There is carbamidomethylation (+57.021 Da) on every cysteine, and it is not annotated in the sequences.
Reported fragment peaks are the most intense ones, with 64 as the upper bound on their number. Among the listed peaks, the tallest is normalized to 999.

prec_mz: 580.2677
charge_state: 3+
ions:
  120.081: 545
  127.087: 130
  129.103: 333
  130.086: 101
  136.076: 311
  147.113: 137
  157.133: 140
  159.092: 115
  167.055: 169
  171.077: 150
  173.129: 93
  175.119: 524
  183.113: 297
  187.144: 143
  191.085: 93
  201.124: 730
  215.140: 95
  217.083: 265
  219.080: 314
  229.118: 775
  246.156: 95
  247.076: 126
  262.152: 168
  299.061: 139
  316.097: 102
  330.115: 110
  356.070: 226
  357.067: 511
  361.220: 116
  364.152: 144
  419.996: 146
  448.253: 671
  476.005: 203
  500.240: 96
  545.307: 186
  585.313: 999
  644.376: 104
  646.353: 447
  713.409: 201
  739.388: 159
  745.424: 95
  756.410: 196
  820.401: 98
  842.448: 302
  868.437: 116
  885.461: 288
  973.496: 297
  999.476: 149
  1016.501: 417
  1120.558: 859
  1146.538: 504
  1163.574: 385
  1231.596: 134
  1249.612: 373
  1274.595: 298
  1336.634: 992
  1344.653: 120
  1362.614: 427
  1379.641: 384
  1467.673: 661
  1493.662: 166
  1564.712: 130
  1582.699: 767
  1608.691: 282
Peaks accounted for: none made
Sequence: unassigned

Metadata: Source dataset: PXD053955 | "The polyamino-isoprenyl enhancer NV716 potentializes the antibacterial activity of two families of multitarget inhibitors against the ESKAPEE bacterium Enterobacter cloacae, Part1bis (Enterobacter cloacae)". Organism of origin: Enterobacter cloacae. The sample: strain: ATCC 23355; material: cell lysate; extract: streptavidin enrichment of click-labelled proteins. Cleavage enzyme: trypsin. The data come from Q Exactive Plus. Charge deconvolution was applied to those fragments whose charge was readable.